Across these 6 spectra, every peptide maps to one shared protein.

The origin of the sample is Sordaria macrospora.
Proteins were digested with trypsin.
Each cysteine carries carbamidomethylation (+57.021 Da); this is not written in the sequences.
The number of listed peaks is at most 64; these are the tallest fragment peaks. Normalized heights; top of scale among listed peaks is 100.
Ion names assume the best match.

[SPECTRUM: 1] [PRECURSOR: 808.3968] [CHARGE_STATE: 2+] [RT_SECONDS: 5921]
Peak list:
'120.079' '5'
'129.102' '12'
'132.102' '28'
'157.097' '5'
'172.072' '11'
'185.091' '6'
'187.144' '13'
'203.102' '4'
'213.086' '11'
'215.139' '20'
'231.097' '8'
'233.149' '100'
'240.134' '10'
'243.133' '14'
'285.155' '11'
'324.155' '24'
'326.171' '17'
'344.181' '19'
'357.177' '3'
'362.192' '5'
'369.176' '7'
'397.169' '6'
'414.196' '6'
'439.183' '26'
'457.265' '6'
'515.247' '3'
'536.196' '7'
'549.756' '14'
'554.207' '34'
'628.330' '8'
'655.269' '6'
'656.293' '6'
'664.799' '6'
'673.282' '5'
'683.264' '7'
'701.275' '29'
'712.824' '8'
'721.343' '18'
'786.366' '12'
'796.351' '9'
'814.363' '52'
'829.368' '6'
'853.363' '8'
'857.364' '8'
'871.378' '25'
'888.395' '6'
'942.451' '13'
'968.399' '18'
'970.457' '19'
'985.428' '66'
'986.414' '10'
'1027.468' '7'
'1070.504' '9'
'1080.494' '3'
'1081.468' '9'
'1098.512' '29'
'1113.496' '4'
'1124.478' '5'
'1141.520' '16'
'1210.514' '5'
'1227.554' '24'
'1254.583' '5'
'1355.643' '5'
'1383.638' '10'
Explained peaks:
132.10 y1
233.15 y2
362.19 y3
157.10 b2
857.36 b8
970.46 b9
1027.47 b10
1141.52 b11
1383.64 b13
215.14 y2-H2O
344.18 y3-H2O
457.27 y4-H2O
628.33 y6-H2O
1124.48 b11-NH3
129.10 a2
829.37 a8
942.45 a9
1355.64 a13
285.16 int(LGN)
324.16 int(PPE)
357.18 int(NLE)
414.20 int(GNLE)
439.18 int(PPED)
554.21 int(PPEDD)
701.28 int(PPEDDF)
120.08 Imm-F
Match: GVPPEDDFLGNLETL (confidence 99%)

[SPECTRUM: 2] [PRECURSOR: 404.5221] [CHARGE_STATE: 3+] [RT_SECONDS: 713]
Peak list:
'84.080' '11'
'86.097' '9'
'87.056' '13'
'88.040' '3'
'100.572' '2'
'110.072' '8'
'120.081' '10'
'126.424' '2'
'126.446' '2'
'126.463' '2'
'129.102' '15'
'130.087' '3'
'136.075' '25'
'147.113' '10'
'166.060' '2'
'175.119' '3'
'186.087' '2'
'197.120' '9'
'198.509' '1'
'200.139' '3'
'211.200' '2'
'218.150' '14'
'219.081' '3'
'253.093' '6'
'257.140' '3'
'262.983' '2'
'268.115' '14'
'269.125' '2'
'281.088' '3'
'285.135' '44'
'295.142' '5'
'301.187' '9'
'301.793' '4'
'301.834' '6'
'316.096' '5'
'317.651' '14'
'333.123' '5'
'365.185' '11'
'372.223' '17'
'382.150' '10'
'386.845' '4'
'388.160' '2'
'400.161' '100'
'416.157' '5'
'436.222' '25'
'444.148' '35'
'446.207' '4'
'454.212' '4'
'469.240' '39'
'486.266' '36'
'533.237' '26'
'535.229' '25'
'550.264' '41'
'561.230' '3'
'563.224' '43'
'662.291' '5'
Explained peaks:
147.11 y1
218.15 y2
365.19 y3
436.22 y4
550.26 y5
285.14 b2
400.16 b3
563.22 b4
662.29 b5
129.10 y1-H2O
130.09 y1-NH3
200.14 y2-H2O
301.19 y3-CH4SO
372.22 y4-CH4SO
486.27 y5-CH4SO
533.24 y5-NH3
382.15 b3-H2O
257.14 a2
535.23 a4
186.09 int(NA)
219.08 int(AM(ox))
253.09 int(HD)
333.12 int(NAM(ox))
416.16 int(HDY)
84.08 Imm-K-NH3
87.06 Imm-N
88.04 Imm-D
110.07 Imm-H
120.08 Imm-F
136.08 Imm-Y
Match: FHDYVNAM(ox)AK (confidence 99%)

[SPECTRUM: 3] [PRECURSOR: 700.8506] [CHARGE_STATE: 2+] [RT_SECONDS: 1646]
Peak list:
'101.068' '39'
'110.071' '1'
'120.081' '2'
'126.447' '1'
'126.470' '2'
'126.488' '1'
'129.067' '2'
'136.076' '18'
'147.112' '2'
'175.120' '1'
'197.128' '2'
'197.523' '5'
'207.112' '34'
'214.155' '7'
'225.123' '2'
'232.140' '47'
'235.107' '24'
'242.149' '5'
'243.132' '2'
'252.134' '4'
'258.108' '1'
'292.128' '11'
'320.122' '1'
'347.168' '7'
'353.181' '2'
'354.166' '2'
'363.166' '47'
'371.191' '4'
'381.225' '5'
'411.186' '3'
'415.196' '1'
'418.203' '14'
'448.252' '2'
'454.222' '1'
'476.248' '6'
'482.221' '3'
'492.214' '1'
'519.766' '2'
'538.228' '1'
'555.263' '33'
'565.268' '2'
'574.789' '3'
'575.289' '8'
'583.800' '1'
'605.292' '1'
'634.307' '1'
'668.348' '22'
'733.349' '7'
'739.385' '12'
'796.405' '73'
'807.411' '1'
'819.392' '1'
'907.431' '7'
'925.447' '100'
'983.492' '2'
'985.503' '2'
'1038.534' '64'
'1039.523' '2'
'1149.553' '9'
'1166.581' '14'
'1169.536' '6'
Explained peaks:
175.12 y1
232.14 y2
347.17 y3
418.20 y4
555.26 y5
668.35 y6
739.39 y7
796.41 y8
925.45 y9
1038.53 y10
519.77 y10(2+)
1166.58 y11
583.80 y11(2+)
235.11 b2
363.17 b3
476.25 b4
605.29 b5
733.35 b7
983.49 b9
907.43 y9-H2O
454.22 y9-H2O(2+)
1149.55 y11-NH3
574.79 y11-H2O(2+)
575.29 y11-NH3(2+)
207.11 a2
448.25 a4
129.07 int(GA)
214.16 int(QI-CO)
225.12 int(IE-H2O)
242.15 int(QI)
243.13 int(IE)
258.11 int(EGA)
292.13 int(YQ)
353.18 int(QIE-H2O)
371.19 int(QIE)
110.07 Imm-H
136.08 Imm-Y
Match: AYQIEGAIHADGR (confidence 99%)

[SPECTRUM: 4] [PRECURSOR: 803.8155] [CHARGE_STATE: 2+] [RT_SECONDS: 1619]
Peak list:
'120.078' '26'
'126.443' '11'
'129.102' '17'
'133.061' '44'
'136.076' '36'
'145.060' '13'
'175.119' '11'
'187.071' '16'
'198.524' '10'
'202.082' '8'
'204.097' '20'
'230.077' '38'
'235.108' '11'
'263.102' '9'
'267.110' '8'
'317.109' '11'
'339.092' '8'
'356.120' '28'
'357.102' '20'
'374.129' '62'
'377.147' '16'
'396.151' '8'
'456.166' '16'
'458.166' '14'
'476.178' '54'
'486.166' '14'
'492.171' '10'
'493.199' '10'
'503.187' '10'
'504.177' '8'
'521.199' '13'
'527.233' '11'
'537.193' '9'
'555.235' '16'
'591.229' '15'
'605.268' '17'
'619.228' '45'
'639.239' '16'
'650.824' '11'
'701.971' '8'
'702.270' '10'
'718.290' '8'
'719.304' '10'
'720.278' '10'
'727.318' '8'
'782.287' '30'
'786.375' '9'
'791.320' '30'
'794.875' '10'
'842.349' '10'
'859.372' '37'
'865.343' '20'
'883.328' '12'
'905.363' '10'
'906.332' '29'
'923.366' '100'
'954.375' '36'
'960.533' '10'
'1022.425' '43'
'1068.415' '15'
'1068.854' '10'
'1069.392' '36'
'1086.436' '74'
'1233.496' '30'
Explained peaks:
133.06 y1
204.10 y2
605.27 y5
719.30 y6
923.37 y8
1086.44 y9
1233.50 y10
145.06 b2
374.13 b4
521.20 b5
702.27 b12(2+)
187.07 y2-NH3
859.37 y8-CH4SO
905.36 y8-H2O
906.33 y8-NH3
1022.43 y9-CH4SO
1068.42 y9-H2O
1069.39 y9-NH3
356.12 b4-H2O
357.10 b4-NH3
503.19 b5-H2O
504.18 b5-NH3
493.20 a5
202.08 int(SN)
230.08 int(ND)
235.11 int(DF-CO)
263.10 int(DF)
317.11 int(SND)
377.15 int(NDF)
456.17 int(GM(ox)NH)
120.08 Imm-F
136.08 Imm-Y
Match: GSNDFYGM(ox)NHYTAN (confidence 99%)

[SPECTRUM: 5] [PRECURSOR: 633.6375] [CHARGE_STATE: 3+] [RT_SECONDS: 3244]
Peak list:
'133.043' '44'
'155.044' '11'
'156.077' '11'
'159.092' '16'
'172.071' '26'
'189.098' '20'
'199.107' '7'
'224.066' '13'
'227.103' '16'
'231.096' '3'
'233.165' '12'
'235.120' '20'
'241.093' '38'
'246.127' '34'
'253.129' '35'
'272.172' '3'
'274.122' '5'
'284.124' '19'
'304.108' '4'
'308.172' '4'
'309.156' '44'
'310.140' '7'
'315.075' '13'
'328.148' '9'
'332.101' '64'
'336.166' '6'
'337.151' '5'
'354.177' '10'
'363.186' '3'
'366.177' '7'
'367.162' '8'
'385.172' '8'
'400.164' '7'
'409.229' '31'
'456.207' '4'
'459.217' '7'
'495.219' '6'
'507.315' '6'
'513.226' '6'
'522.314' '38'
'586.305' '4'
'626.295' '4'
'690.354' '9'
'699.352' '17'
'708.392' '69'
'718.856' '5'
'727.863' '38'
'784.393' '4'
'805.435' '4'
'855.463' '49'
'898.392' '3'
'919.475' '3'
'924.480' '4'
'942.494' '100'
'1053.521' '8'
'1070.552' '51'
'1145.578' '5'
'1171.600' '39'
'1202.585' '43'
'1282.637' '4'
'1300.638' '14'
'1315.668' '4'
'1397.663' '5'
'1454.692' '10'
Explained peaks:
156.08 y1
253.13 y2
409.23 y3
522.31 y4
708.39 y5
855.46 y6
942.49 y7
1070.55 y8
1171.60 y9
586.31 y9(2+)
1300.64 y10
699.35 y11(2+)
727.86 y12(2+)
172.07 b2
332.10 b3
235.12 y2-H2O
924.48 y7-H2O
1053.52 y8-NH3
1282.64 y10-H2O
718.86 y12-H2O(2+)
155.04 b2-NH3
315.08 b3-NH3
304.11 a3
199.11 int(PE-CO)
227.10 int(PE)
231.10 int(ET)
246.13 int(CI-CO)
274.12 int(CI)
284.12 int(GPE)
310.14 int(PET-H2O)
328.15 int(PET)
385.17 int(GPET)
456.21 int(PETQ)
133.04 Imm-C(cam)
159.09 Imm-W
Match: GNCIGPETQSFWLRPH (confidence 99%)

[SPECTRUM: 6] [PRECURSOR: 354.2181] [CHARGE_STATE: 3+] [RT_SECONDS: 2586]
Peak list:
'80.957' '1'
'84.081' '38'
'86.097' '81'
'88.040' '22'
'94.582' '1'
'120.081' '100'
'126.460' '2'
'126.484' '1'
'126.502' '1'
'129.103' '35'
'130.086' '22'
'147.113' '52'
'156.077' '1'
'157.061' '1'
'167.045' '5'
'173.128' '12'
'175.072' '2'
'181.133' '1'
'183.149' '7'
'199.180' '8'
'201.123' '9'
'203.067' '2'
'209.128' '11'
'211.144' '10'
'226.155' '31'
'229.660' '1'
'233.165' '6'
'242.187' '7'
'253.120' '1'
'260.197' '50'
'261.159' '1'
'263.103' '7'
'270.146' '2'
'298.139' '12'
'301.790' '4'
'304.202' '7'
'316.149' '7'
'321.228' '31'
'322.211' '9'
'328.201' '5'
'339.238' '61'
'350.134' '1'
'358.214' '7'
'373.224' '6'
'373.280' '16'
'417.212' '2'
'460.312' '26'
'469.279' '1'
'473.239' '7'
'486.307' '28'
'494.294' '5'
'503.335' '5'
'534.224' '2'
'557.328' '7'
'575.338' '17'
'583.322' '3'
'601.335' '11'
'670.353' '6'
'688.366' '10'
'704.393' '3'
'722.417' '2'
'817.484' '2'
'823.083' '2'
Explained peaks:
147.11 y1
260.20 y2
373.28 y3
460.31 y4
575.34 y5
226.16 b2
339.24 b3
486.31 b4
601.34 b5
688.37 b6
129.10 y1-H2O
130.09 y1-NH3
242.19 y2-H2O
557.33 y5-H2O
704.39 y6-H2O
817.48 y7-H2O
209.13 b2-NH3
321.23 b3-H2O
322.21 b3-NH3
469.28 b4-NH3
583.32 b5-H2O
670.35 b6-H2O
173.13 int(SL-CO)
175.07 int(DS-CO)
183.15 int(PL-CO)
201.12 int(SL)
203.07 int(DS)
211.14 int(PL)
233.17 int(LF-CO)
261.16 int(LF)
263.10 int(FD)
298.14 int(DSL-H2O)
316.15 int(DSL)
350.13 int(FDS)
358.21 int(PLF)
473.24 int(PLFD)
84.08 Imm-K-NH3
86.10 Imm-L/I
88.04 Imm-D
120.08 Imm-F
Match: KPLFDSLIK (confidence 99%)

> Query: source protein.
beta-glucosidase (SMACR_02293, A0A8S8ZHS7).

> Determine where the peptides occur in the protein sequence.
AYQIEGAIHADGR (15-27), GSNDFYGMNHYTAN (298-311), GVPPEDDFLGNLETL (318-332), GNCIGPETQSFWLRPH (338-353), FHDYVNAMAK (403-412), KPLFDSLIK (466-474).

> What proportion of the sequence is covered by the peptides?
Covered: 77 of 476 residues = 16%.